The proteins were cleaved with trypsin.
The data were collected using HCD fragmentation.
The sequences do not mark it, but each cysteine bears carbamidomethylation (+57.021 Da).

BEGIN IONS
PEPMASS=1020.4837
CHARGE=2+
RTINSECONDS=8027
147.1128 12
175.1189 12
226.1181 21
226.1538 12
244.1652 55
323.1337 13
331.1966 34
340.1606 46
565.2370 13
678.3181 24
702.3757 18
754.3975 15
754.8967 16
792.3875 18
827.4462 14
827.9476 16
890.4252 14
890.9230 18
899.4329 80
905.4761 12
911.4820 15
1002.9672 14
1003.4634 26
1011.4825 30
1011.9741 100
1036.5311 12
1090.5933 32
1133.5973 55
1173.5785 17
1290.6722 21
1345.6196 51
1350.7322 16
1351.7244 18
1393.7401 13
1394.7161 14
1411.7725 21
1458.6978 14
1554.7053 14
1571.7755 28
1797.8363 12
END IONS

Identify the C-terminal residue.
Lysine [K].

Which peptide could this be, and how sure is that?
QNPQNIGDHMLTCSLSPK
Estimated confidence: firm
Close rivals: -

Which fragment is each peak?
y1 +K = 147.1128 | y2 +P = 244.1652 | y3 +S = 331.1966 | y7 = 792.3875 | y8 +L = 905.4761 | y10 +HM = 1173.5785 | y12 +GD = 1345.6196 | y13 +I = 1458.6978 | y16 +PQN = 1797.8363 | y16^2+ = 899.4329 | b3 +QNP = 340.1606 | y2-18 = 226.1538 | y16-18^2+ = 890.4252 | y16-17^2+ = 890.9230 | b3-17 = 323.1337 | b5-17 = 565.2370 | b6-17 = 678.3181 | precursor-18^2+ = 1011.4825 | precursor-17^2+ = 1011.9741 | int PQ = 226.1181

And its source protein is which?
Zinc finger protein 638 (ZNF638, Q14966), residues 1065 to 1082.

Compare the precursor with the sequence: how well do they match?
The computed m/z is 1020.4855; the error is therefore -1.8 ppm.

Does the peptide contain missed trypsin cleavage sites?
Zero.